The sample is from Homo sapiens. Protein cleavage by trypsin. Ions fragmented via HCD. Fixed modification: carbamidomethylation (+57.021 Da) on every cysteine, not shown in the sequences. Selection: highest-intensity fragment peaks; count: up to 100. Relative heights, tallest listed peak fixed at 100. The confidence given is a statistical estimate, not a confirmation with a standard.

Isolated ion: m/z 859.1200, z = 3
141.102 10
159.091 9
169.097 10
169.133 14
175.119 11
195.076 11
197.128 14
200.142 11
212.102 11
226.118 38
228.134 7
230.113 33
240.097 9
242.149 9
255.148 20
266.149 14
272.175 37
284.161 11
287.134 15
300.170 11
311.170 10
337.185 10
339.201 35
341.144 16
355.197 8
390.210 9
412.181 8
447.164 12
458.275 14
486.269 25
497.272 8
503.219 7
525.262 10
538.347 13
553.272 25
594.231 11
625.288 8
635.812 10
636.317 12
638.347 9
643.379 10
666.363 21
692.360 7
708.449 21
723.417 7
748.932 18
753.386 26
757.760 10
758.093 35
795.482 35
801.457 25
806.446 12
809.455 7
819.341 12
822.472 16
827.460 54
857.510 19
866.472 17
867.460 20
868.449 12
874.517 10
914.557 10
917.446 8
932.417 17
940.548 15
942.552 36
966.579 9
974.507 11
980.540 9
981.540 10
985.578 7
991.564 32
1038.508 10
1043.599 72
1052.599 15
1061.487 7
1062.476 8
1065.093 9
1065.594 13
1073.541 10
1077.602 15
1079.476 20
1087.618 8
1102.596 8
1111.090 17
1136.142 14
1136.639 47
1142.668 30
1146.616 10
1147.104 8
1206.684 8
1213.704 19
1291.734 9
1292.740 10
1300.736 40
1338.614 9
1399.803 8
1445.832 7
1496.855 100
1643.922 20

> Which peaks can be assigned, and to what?
- y1, 175.119
- b2-H2O, 212.102
- b2, 230.113
- internal PVS-H2O, 266.149
- internal PVS, 284.161
- b3, 287.134
- internal PQL, 339.201
- internal PVSA, 355.197
- b4, 447.164
- internal FPQL, 486.269
- y4, 538.347
- b5, 594.231
- y6, 708.449
- y14++, 748.932
- y7, 795.482
- b7, 819.341
- y15++, 822.472
- y8, 942.552
- y18++, 991.564
- y9, 1043.599
- b9-H2O, 1061.487
- b9-NH3, 1062.476
- y19++, 1065.093
- y19++ M+1, 1065.594
- y10, 1142.668
- y11, 1213.704
- y12, 1300.736
- y13, 1399.803
- y14, 1496.855
- y15, 1643.922

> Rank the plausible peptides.
- TQGCFPQLFPVSAVTFSGIHLLR, 0.99